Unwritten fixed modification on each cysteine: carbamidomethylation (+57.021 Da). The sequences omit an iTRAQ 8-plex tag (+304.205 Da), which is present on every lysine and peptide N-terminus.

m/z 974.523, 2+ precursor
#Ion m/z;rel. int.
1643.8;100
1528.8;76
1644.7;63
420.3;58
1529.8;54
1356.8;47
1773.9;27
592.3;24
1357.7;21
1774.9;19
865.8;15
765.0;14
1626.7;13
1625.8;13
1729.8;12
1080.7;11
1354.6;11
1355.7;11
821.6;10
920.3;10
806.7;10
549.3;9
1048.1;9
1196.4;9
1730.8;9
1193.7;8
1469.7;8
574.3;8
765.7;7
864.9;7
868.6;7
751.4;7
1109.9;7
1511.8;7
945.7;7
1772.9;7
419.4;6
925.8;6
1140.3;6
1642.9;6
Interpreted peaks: [(420.3, "b1"), (574.3, "b3-H2O"), (592.3, "b3"), (765.0, "y10++"), (821.6, "y4"), (868.6, "b5"), (1080.7, "y6"), (1193.7, "y7"), (1356.8, "y8"), (1357.7, "y8 13C"), (1511.8, "y10-NH3"), (1528.8, "y10"), (1529.8, "y10 13C"), (1773.9, "b10"), (1774.9, "b10 13C")]
Top hit: N[+0.9840]GDYLCVKVDR, probability 99%
Mods: deamidation on N1
Intensity explained: 52%
Bonds covered: 6 of 10
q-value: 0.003
Protein match: Eukaryotic translation initiation factor 3 subunit B (Eif3b, Q4G061)
Protein positions: 505-515
Precursor neutral mass: 1947.031 Da

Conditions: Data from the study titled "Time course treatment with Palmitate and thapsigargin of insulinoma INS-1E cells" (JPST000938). The sample was taken from Rattus rattus. Sample conditions: material: INS-1E insulinoma cells; strain: INS-1E. Proteins were digested with trypsin. Mass spectrometer LTQ Orbitrap Velos, fragmentation CID. Low-resolution MS/MS; allow 0.5 m/z on fragment masses.